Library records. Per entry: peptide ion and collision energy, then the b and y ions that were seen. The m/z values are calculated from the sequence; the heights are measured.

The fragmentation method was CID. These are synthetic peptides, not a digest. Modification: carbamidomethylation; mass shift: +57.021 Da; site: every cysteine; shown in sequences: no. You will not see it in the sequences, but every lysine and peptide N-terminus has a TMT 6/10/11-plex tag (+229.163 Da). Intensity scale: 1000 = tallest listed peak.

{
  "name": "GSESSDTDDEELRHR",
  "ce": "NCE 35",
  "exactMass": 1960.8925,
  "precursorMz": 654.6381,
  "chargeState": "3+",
  "data": [[234.643, 10, "y3++"], [287.192, 10, "b1"], [291.185, 140, "y4++"], [312.178, 100, "y2"], [355.706, 130, "y5++"], [374.224, 30, "b2"], [420.228, 790, "y6++"], [477.741, 590, "y7++"], [503.266, 130, "b3"], [535.255, 60, "y8++"], [581.363, 70, "y4"], [585.779, 1000, "y9++"], [590.298, 120, "b4"], [643.292, 160, "y10++"], [677.330, 60, "b5"], [686.808, 30, "y11++"], [710.406, 20, "y5"], [730.324, 110, "y12++"], [792.357, 670, "b6"], [794.845, 40, "y13++"], [825.868, 360, "b13++"], [838.361, 30, "y14++"], [839.448, 30, "y6"], [893.405, 110, "b7"], [894.398, 600, "b14++"], [954.475, 20, "y7"], [1008.432, 310, "b8"], [1123.459, 200, "b9"], [1252.501, 30, "b10"], [1381.544, 50, "b11"]]
}

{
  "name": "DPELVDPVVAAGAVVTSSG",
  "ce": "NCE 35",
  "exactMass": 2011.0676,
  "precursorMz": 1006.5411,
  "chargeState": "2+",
  "data": [[345.197, 91, "b1"], [450.219, 68, "y5"], [549.288, 45, "y6"], [571.292, 91, "b3"], [620.325, 45, "y7"], [677.346, 114, "y8"], [684.377, 136, "b4"], [748.384, 205, "y9"], [783.445, 1000, "b5"], [819.421, 341, "y10"], [898.472, 387, "b6"], [918.489, 250, "y11"], [995.525, 45, "b7"], [1017.557, 114, "y12"], [1094.593, 182, "b8"], [1114.610, 205, "y13"], [1193.661, 409, "b9"], [1229.637, 546, "y14"], [1264.699, 250, "b10"], [1328.706, 68, "y15"], [1335.736, 250, "b11"], [1392.757, 68, "b12"], [1441.790, 68, "y16"], [1463.794, 136, "b13"], [1562.863, 182, "b14"], [1661.931, 45, "b15"], [1667.885, 91, "y18"]]
}

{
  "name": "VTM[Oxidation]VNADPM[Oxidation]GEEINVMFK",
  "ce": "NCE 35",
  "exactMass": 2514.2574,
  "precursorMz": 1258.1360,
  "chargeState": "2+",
  "data": [[523.344, 83, "y2"], [654.385, 125, "y3"], [676.390, 42, "b4"], [861.470, 83, "b6"], [867.496, 125, "y5"], [976.497, 1000, "b7"], [980.580, 83, "y6"], [1109.623, 83, "y7"], [1220.585, 42, "b9"], [1295.687, 83, "y9"], [1539.775, 958, "y11"], [1654.802, 83, "y12"]]
}